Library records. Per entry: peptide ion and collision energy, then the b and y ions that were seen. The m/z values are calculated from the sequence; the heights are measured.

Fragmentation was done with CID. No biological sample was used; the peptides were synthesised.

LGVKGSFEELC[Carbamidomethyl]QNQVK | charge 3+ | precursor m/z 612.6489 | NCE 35
228.15 [99] "b5++"; 246.18 [171] "y2"; 270.18 [118] "b3"; 345.20 [75] "b7++"; 374.24 [241] "y3";
388.69 [401] "y6++"; 398.28 [130] "b4"; 409.72 [241] "b8++"; 445.23 [495] "y7++"; 455.30 [132] "b5";
474.25 [351] "b9++"; 488.28 [485] "y4"; 509.75 [191] "y8++"; 530.79 [1000] "b10++"; 542.33 [357] "b6";
574.27 [214] "y9++"; 647.81 [87] "y10++"; 674.83 [215] "b12++"; 689.40 [59] "b7"; 691.32 [92] "y11++";
731.85 [187] "b13++"; 776.37 [783] "y6"; 783.88 [215] "y13++"; 795.88 [310] "b14++"; 818.44 [295] "b8";
833.42 [140] "y14++"; 889.46 [146] "y7"; 947.48 [501] "b9"; 1018.50 [48] "y8"; 1060.57 [271] "b10";
1220.60 [9] "b11"

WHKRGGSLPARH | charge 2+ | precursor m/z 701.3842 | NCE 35
324.15 [76] "b2"; 475.77 [46] "y9++"; 480.27 [39] "y4"; 510.28 [12] "b9++"; 539.82 [28] "y10++";
545.80 [27] "b10++"; 593.35 [29] "y5"; 608.34 [42] "b4"; 608.34 [42] "y11++"; 623.85 [1000] "b11++";
665.36 [24] "b5"; 680.38 [61] "y6"; 737.41 [23] "y7"; 794.43 [129] "y8"; 922.50 [174] "b8";
950.53 [37] "y9"; 1019.55 [8] "b9"; 1078.62 [11] "y10"; 1090.59 [37] "b10"

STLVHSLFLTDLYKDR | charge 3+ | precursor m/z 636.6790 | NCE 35
175.12 [1] "y1"; 189.09 [9] "b2"; 209.62 [1] "y3++"; 290.15 [19] "y2"; 291.16 [10] "y4++";
302.17 [59] "b3"; 313.17 [1] "b6++"; 347.70 [63] "y5++"; 401.24 [32] "b4"; 405.21 [32] "y6++";
418.24 [65] "y3"; 443.25 [8] "b8++"; 455.74 [71] "y7++"; 499.79 [15] "b9++"; 512.28 [42] "y8++";
538.30 [80] "b5"; 550.31 [28] "b10++"; 581.30 [161] "y4"; 585.81 [31] "y9++"; 607.82 [121] "b11++";
625.33 [559] "b6"; 642.35 [14] "y10++"; 685.87 [415] "y11++"; 694.39 [67] "y5"; 738.41 [23] "b7";
745.90 [146] "b13++"; 754.40 [1000] "y12++"; 803.93 [523] "y13++"; 809.42 [83] "y6"; 860.48 [363] "y14++";
867.46 [136] "b15++"; 885.48 [60] "b8"; 910.46 [89] "y7"; 998.57 [36] "b9"; 1023.55 [25] "y8";
1099.61 [11] "b10"; 1170.62 [19] "y9"; 1214.64 [29] "b11"; 1283.70 [13] "y10"; 1327.73 [7] "b12";
1370.73 [9] "y11"; 1490.79 [4] "b13"

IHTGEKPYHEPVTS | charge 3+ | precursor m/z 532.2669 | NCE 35
205.11 [1] "b4++"; 207.10 [114] "y2"; 251.15 [98] "b2"; 306.17 [2] "y3"; 335.16 [1] "y6++";
352.20 [18] "b3"; 382.21 [1] "b7++"; 403.22 [32] "y4"; 409.22 [5] "b4"; 416.70 [1] "y7++";
463.74 [117] "b8++"; 465.22 [12] "y8++"; 532.26 [1] "y5"; 532.27 [1] "b9++"; 538.26 [12] "b5";
593.79 [1] "y10++"; 596.79 [67] "b10++"; 622.30 [30] "y11++"; 645.32 [28] "b11++"; 666.36 [13] "b6";
669.32 [3] "y6"; 672.83 [322] "y12++"; 694.85 [1000] "b12++"; 741.35 [15] "y13++"; 745.38 [521] "b13++";
832.38 [1] "y7"; 926.47 [1] "b8"; 929.44 [7] "y8"; 1057.53 [1] "y9"; 1063.53 [3] "b9";
1186.57 [1] "y10"; 1192.57 [5] "b10"; 1243.60 [1] "y11"

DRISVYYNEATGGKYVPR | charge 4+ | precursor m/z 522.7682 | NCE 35
175.12 [38] "y1"; 186.12 [4] "y3++"; 193.11 [2] "b3++"; 221.47 [3] "y5+++"; 236.63 [9] "b4++";
240.48 [11] "y6+++"; 272.14 [101] "b2"; 272.17 [101] "y2"; 286.16 [40] "b5++"; 293.17 [13] "y8+++";
331.70 [128] "y5++"; 359.86 [18] "y10+++"; 360.21 [18] "y6++"; 367.70 [249] "b6++"; 371.24 [34] "y3";
388.72 [45] "y7++"; 397.88 [112] "y11+++"; 439.25 [87] "y8++"; 449.23 [284] "b7++"; 452.23 [558] "y12+++";
472.25 [65] "b4"; 474.77 [291] "y9++"; 506.58 [505] "y13+++"; 534.30 [42] "y4"; 539.29 [293] "y10++";
539.61 [293] "y14+++"; 568.62 [105] "y15+++"; 570.77 [129] "b9++"; 571.32 [570] "b5"; 573.28 [73] "b15+++";
596.31 [1000] "y11++"; 638.65 [64] "b17+++"; 658.35 [28] "y17+++"; 662.40 [171] "y5"; 677.84 [983] "y12++";
685.32 [47] "b12++"; 719.42 [45] "y6"; 734.38 [276] "b6"; 759.37 [275] "y13++"; 776.44 [9] "y7";
777.88 [18] "b14++"; 808.91 [3] "y14++"; 852.42 [12] "y15++"; 859.41 [47] "b15++"; 877.49 [7] "y8";
897.45 [48] "b7"; 948.53 [4] "y9"; 957.47 [3] "b17++"; 1011.49 [6] "b8"; 1140.53 [1] "b9"

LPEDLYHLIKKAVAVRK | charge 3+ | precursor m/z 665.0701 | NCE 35
211.14 [21] "b2"; 237.16 [1] "y4++"; 303.21 [6] "y2"; 322.22 [22] "y6++"; 340.19 [34] "b3";
386.26 [93] "y7++"; 402.28 [38] "y3"; 434.71 [49] "b7++"; 450.31 [75] "y8++"; 455.21 [90] "b4";
473.32 [102] "y4"; 491.26 [69] "b8++"; 506.85 [54] "y9++"; 563.40 [93] "y10++"; 568.30 [54] "b5";
572.39 [282] "y5"; 611.85 [62] "b10++"; 631.92 [169] "y11++"; 643.42 [364] "y6"; 675.89 [46] "b11++";
711.41 [186] "b12++"; 713.46 [313] "y12++"; 731.36 [47] "b6"; 760.95 [121] "b13++"; 770.00 [313] "y13++";
771.52 [281] "y7"; 796.46 [72] "b14++"; 827.51 [694] "y14++"; 846.00 [19] "b15++"; 868.42 [142] "b7";
892.03 [1000] "y15++"; 899.61 [75] "y8"; 924.05 [108] "b16++"; 940.56 [614] "y16++"; 981.50 [126] "b8";
1012.70 [169] "y9"; 1094.59 [115] "b9"; 1125.78 [10] "y10"; 1222.68 [28] "b10"; 1262.84 [4] "y11";
1350.78 [1] "b11"; 1425.91 [1] "y12"

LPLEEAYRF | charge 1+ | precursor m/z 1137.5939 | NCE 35
322.19 [6] "y2"; 324.23 [6] "b3"; 453.27 [38] "b4"; 485.25 [82] "y3"; 556.29 [736] "y4";
582.31 [88] "b5"; 653.35 [114] "b6"; 685.33 [970] "y5"; 814.37 [143] "y6"; 816.41 [191] "b7";
927.46 [637] "y7"; 972.51 [1000] "b8"; 1024.51 [154] "y8"

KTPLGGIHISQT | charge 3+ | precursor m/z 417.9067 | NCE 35
120.07 [4] "y1"; 164.10 [1] "b3++"; 220.65 [1] "b4++"; 230.15 [11] "b2"; 248.12 [2] "y2";
249.16 [3] "b5++"; 277.67 [3] "b6++"; 327.20 [13] "b3"; 334.21 [29] "b7++"; 335.16 [4] "y3";
349.70 [7] "y6++"; 378.21 [4] "y7++"; 402.74 [15] "b8++"; 406.72 [1000] "y8++"; 440.29 [4] "b4";
448.24 [2] "y4"; 459.28 [13] "b9++"; 463.26 [2] "y9++"; 497.31 [2] "b5"; 502.80 [131] "b10++";
511.79 [3] "y10++"; 554.33 [54] "b6"; 562.31 [4] "y11++"; 566.83 [65] "b11++"; 585.30 [1] "y5";
667.41 [3] "b7"; 698.38 [8] "y6"; 755.40 [1] "y7"; 804.47 [1] "b8"; 812.43 [1] "y8";
917.56 [1] "b9"; 1004.59 [1] "b10"

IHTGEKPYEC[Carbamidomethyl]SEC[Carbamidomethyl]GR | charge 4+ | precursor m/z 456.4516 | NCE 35
175.12 [12] "y1"; 176.60 [2] "b3++"; 196.59 [52] "y3++"; 205.11 [1] "b4++"; 232.14 [101] "y2";
251.15 [22] "b2"; 255.14 [4] "b7+++"; 261.11 [34] "y4++"; 269.63 [6] "b5++"; 304.63 [36] "y5++";
309.50 [3] "b8+++"; 333.68 [26] "b6++"; 352.20 [2] "b3"; 352.51 [38] "b9+++"; 382.21 [15] "b7++";
392.17 [937] "y3"; 405.85 [91] "b10+++"; 434.86 [64] "b11+++"; 449.16 [7] "y7++"; 463.74 [22] "b8++";
472.20 [1000] "y11+++"; 491.20 [4] "y12+++"; 521.21 [231] "y4"; 524.89 [27] "y13+++"; 528.26 [169] "b9++";
530.69 [5] "y8++"; 538.26 [25] "b5"; 550.23 [13] "b14+++"; 570.57 [19] "y14+++"; 579.22 [14] "y9++";
608.25 [778] "y5"; 608.28 [778] "b10++"; 643.27 [288] "y10++"; 651.79 [355] "b11++"; 666.36 [7] "b6";
707.79 [19] "y11++"; 716.31 [166] "b12++"; 736.30 [3] "y12++"; 763.41 [1] "b7"; 768.28 [6] "y6";
786.82 [1] "y13++"; 796.33 [1] "b13++"; 897.32 [1] "y7"; 926.47 [1] "b8"; 1055.52 [1] "b9"

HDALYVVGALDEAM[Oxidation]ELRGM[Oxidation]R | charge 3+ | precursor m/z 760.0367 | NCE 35
253.09 [185] "b2"; 300.64 [4] "b5++"; 322.15 [14] "y2"; 324.13 [125] "b3"; 350.18 [1] "b6++";
379.18 [13] "y3"; 389.21 [6] "y6++"; 428.22 [21] "b8++"; 437.21 [159] "b4"; 462.72 [10] "y7++";
463.74 [7] "b9++"; 498.24 [90] "y8++"; 520.28 [12] "b10++"; 535.28 [9] "y4"; 562.76 [93] "y9++";
600.28 [162] "b5"; 620.28 [20] "y10++"; 642.32 [20] "b12++"; 648.36 [25] "y5"; 676.82 [26] "y11++";
699.35 [128] "b6"; 712.34 [105] "y12++"; 740.85 [155] "y13++"; 751.35 [156] "b14++"; 777.40 [13] "y6";
790.38 [241] "y14++"; 798.41 [92] "b7"; 815.87 [8] "b15++"; 839.92 [304] "y15++"; 855.44 [37] "b8";
872.42 [22] "b16++"; 921.45 [554] "y16++"; 924.44 [13] "y7"; 926.47 [37] "b9"; 978.98 [190] "b18++";
1013.51 [1000] "y18++"; 1039.56 [313] "b10"; 1124.52 [20] "y9"; 1154.58 [40] "b11"; 1239.55 [6] "y10";
1283.63 [13] "b12"; 1352.63 [3] "y11"; 1354.66 [6] "b13"; 1423.67 [1] "y12"; 1480.69 [4] "y13";
1630.74 [3] "b15"; 1743.83 [2] "b16"

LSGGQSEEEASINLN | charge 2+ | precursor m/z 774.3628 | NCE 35
246.14 [77] "y2"; 315.17 [52] "b4"; 360.19 [393] "y3"; 443.22 [171] "b5"; 473.27 [185] "y4";
530.26 [66] "b6"; 560.30 [517] "y5"; 631.34 [261] "y6"; 659.30 [270] "b7"; 760.38 [168] "y7";
788.34 [111] "b8"; 889.43 [238] "y8"; 917.38 [349] "b9"; 988.42 [911] "b10"; 1018.47 [39] "y9";
1075.45 [322] "b11"; 1105.50 [74] "y10"; 1188.54 [1000] "b12"; 1290.58 [7] "y12"; 1302.58 [282] "b13";
1415.66 [106] "b14"